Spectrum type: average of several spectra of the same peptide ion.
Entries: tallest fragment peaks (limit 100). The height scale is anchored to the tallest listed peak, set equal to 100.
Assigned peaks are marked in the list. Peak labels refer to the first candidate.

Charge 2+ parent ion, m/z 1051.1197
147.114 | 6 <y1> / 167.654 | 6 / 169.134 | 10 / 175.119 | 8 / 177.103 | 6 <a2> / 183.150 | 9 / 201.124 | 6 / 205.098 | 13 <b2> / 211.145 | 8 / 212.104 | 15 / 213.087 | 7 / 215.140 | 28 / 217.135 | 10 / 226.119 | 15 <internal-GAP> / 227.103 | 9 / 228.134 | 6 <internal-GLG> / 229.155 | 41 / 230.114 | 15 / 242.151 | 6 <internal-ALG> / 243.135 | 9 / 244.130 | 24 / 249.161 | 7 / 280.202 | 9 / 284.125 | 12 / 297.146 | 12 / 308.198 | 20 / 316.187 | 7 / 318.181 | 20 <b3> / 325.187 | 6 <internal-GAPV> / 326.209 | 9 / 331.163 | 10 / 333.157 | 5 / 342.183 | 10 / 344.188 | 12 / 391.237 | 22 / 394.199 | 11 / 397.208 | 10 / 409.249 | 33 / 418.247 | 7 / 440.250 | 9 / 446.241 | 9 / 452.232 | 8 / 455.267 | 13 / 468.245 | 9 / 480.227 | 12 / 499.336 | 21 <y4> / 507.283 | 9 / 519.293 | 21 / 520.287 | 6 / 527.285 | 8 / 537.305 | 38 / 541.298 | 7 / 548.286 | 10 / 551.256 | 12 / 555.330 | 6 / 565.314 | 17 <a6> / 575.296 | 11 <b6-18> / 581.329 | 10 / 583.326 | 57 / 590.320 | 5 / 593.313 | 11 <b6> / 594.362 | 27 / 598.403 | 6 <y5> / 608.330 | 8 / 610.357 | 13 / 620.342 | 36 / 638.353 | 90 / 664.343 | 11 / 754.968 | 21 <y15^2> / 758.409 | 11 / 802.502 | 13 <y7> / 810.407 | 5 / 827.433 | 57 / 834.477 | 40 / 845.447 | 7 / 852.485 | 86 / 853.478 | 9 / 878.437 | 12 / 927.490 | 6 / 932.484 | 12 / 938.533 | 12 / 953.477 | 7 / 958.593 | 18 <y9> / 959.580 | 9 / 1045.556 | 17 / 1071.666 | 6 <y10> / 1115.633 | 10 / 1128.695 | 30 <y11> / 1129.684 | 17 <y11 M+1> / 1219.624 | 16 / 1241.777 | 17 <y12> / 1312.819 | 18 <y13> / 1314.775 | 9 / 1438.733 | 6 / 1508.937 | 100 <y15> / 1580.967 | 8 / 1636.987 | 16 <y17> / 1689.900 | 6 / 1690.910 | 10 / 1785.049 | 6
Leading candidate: GFLFGAPVALGLGVGFVPVRK (firm)
Molecular formula: C103H161N25O22
Matched intensity: 25%
Cleavages seen: 13 of 20
Protein match: Adenine phosphoribosyltransferase (apt, P69503)
Order not shown by the fragments: G1-F2, G5-A6, P7-V8, G13-V14, G15-F16, P18-R20

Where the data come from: The sample was sourced from Escherichia coli. Spectra were acquired by HCD fragmentation.